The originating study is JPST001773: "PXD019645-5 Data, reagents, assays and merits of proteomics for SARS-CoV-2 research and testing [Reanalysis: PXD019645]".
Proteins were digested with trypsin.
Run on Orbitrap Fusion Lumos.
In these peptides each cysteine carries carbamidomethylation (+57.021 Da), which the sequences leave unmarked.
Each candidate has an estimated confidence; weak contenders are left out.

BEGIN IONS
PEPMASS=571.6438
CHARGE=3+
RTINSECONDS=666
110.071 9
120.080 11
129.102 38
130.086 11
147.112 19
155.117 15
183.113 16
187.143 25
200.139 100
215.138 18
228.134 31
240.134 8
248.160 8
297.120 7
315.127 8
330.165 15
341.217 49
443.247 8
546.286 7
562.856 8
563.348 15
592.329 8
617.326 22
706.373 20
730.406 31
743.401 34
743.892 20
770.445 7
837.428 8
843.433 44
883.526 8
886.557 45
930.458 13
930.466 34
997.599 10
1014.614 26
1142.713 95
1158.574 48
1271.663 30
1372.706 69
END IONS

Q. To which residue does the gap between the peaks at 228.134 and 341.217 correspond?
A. The peaks are 113.083 apart, matching leucine or isoleucine (L/I) with residue mass 113.084.

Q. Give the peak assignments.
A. y1 +K at 147.11 | y2 +T at 248.16 | y6 at 592.33 | y7 +N at 706.37 | y8 +H at 843.43 | y9 +S at 930.47 | y11 +DL at 1158.57 | y12 +L at 1271.66 | y13 +T at 1372.71 | y14^2 +I at 743.40 | b2 +NL at 228.13 | b3 +I at 341.22 | y1-18 at 129.10 | y1-17 at 130.09 | a2 at 200.14 | internal-IT-28 at 187.14 | internal-IT at 215.14 | internal-TLD at 330.17 | internal-ITLD at 443.25 | imm. H at 110.07

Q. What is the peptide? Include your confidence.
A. NLITLDLSHNGLSSTK (0.99)